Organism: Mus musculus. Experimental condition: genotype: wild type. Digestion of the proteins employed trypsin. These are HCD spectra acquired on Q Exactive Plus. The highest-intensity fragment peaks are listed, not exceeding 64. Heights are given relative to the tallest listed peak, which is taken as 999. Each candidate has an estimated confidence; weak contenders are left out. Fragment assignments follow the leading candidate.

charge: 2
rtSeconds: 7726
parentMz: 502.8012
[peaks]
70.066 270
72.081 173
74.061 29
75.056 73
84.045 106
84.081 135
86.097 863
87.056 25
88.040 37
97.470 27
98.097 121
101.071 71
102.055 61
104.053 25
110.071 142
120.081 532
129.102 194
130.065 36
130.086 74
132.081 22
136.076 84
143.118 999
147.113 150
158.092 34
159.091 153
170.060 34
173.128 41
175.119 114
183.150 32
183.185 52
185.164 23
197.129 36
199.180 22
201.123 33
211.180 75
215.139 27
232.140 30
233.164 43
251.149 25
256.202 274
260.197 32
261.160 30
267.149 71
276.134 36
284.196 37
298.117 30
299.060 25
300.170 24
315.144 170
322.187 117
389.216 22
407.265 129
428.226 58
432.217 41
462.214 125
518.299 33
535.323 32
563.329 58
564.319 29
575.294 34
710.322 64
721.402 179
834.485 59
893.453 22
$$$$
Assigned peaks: [(147.113, "y1 +K"), (260.197, "y2 +I"), (407.265, "y3 +F"), (535.323, "y4 +Q"), (721.402, "y5 +W"), (834.485, "y6 +I"), (284.196, "b2 +(cam)-II"), (129.102, "y1-H2O"), (130.086, "y1-NH3"), (518.299, "y4-NH3"), (143.118, "a1"), (256.202, "a2"), (233.164, "int FI-CO"), (261.160, "int FI"), (276.134, "int QF"), (300.170, "int IW"), (315.144, "int WQ"), (389.216, "int QFI"), (428.226, "int IWQ"), (462.214, "int WQF"), (575.294, "int IWQF"), (84.045, "immonium Q-NH3"), (84.081, "immonium K-NH3"), (86.097, "immonium L/I"), (101.071, "immonium Q"), (120.081, "immonium F"), (159.091, "immonium W")]
Match: (cam)-IIWQFIK (0.75)
Measured neutral mass: 1003.588 Da